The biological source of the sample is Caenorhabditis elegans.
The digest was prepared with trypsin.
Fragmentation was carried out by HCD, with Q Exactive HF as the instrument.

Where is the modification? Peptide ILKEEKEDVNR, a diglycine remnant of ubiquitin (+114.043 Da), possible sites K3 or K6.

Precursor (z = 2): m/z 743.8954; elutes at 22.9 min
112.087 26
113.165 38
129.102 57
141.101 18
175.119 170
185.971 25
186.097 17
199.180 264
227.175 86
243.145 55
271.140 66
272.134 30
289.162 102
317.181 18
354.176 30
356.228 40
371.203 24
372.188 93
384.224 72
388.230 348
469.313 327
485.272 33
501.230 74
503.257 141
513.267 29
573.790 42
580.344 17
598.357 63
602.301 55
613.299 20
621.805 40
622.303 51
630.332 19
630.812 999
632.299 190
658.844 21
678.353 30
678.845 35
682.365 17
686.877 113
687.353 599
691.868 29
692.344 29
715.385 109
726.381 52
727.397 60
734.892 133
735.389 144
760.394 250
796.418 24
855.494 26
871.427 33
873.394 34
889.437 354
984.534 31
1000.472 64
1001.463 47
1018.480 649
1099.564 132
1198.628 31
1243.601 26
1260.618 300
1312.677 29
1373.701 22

The answer is K3, corresponding to ILK[GG]EEKEDVNR. The ion evidence from b(3) at 469.313, y(7) at 889.437 and y(8) at 1018.480 matches a modified K3 and not a modification on K6.

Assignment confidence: 99%
Peak assignments: 175.12 -> y(1) | 289.16 -> y(2) | 388.23 -> y(3) | 503.26 -> y(4) | 632.30 -> y(5) | 760.39 -> y(6) | 889.44 -> y(7) | 1018.48 -> y(8) | 1260.62 -> y(9) | 630.81 -> y(9)(2+) | 1373.70 -> y(10) | 687.35 -> y(10)(2+) | 227.18 -> b(2) | 469.31 -> b(3) | 598.36 -> b(4) | 727.40 -> b(5) | 855.49 -> b(6) | 984.53 -> b(7) | 1099.56 -> b(8) | 1198.63 -> b(9) | 1312.68 -> b(10) | 272.13 -> y(2)-NH3 | 371.20 -> y(3)-NH3 | 372.19 -> y(6)-NH3(2+) | 871.43 -> y(7)-H2O | 1000.47 -> y(8)-H2O | 501.23 -> y(8)-NH3(2+) | 1243.60 -> y(9)-NH3 | 621.81 -> y(9)-H2O(2+) | 622.30 -> y(9)-NH3(2+) | 678.35 -> y(10)-H2O(2+) | 678.85 -> y(10)-NH3(2+) | 580.34 -> b(4)-H2O | 199.18 -> a(2) | 734.89 -> precursor-H2O(2+) | 735.39 -> precursor-NH3(2+) | 356.23 -> internal-LK[GG] | 485.27 -> internal-LK[GG]E | 112.09 -> imm(R-NH3)